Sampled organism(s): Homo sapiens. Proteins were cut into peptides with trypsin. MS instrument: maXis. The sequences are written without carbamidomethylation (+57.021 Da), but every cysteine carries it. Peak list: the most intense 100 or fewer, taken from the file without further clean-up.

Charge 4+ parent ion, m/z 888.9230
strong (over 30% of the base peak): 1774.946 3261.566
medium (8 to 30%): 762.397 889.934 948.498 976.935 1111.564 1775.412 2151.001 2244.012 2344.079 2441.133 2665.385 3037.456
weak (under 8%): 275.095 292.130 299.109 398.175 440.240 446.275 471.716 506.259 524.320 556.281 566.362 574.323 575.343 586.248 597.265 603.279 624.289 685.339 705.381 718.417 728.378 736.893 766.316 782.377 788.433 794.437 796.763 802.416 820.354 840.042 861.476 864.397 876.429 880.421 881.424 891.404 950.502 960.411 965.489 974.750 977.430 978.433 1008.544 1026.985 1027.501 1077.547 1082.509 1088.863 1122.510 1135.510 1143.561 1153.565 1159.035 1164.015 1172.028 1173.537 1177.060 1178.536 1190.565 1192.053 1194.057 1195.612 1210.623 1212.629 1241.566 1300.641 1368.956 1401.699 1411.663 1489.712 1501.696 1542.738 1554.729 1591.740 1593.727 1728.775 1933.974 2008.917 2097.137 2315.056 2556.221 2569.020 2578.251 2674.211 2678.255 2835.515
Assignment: YQPQPHPQPPPYGHCVTDSGVVYSVGMQWLK
Probability: 90%
Monoisotopic mass: 3551.6755 Da; Mass error: -3.5 ppm; Explained intensity: 41%; Cleavages seen: 12 of 30; From protein: Fibronectin (FN1, P02751); Protein positions: 294-324; Measured neutral mass: 3551.663 Da
Annotation: 292.13 is b2; 446.28 is y3; 556.28 is y9²⁺; 597.27 is b5-NH3; 685.34 is int PQPHPQ; 705.38 is y5; 762.40 is y6; 861.48 is y7; 876.43 is y16-NH3²⁺; 948.50 is y8; 1111.56 is y9; 1122.51 is b20²⁺; 1143.56 is y20²⁺; 1153.57 is b10-NH3; 1172.03 is b21²⁺; 1192.05 is y21²⁺; 1210.62 is y10; 1401.70 is y25²⁺; 2244.01 is b20; 2674.21 is b24-H2O; 3261.57 is y29